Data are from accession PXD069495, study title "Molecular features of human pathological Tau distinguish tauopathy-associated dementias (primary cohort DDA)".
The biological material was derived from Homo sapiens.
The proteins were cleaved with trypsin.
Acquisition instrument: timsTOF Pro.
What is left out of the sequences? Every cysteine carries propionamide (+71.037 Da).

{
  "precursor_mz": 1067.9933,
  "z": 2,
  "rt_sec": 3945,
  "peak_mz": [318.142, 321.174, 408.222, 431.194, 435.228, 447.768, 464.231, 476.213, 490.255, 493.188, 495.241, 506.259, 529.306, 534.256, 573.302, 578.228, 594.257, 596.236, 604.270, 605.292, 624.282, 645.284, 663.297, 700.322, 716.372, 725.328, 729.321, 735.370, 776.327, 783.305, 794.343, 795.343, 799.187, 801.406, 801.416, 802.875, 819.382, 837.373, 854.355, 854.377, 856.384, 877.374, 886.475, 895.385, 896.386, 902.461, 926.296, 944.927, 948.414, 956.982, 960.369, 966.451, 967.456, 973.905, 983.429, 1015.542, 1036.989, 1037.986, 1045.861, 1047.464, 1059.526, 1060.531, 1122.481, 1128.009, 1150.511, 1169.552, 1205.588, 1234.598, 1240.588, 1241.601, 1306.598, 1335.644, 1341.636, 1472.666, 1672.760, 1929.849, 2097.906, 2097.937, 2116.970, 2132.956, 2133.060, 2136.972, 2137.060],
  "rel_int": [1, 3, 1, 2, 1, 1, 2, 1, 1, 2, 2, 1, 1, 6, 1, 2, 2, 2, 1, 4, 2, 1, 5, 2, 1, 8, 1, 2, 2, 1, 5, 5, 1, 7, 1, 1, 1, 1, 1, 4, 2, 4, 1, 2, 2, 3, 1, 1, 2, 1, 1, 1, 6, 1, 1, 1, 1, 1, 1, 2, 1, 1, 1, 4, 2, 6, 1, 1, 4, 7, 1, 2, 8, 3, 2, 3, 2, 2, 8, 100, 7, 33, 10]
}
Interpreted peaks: 321.174: y3 +SSK, 495.241: y5 +SS, 624.282: y6 +E, 725.328: y7 +T, 854.377: y8 +E, 967.456: y9 +L, 1169.552: y11 +TT, 1240.588: y12 +A, 1341.636: y13 +T, 1472.666: y14 +M, 1672.760: y16 +AE, 534.256: b5, 663.297: b6 +E, 794.343: b7 +M, 895.385: b8 +T, 645.284: b6-H2O, 776.327: b7-H2O, 877.374: b8-H2O, 948.414: b9-H2O, 1150.511: b11-H2O, 506.259: a5, 896.386: b8 isotope
Rank 1: GLEYAEMTATTLETESSSSK
Chance of being right: 0.99
Runners-up: none found
PTMs: none | Formula: C88H143N21O38S | Mass error: +4.5 ppm | Share of listed intensity explained: 24% | Bonds covered: 12 of 19 | Stretches of unproven order: G1-Y4, S18-K20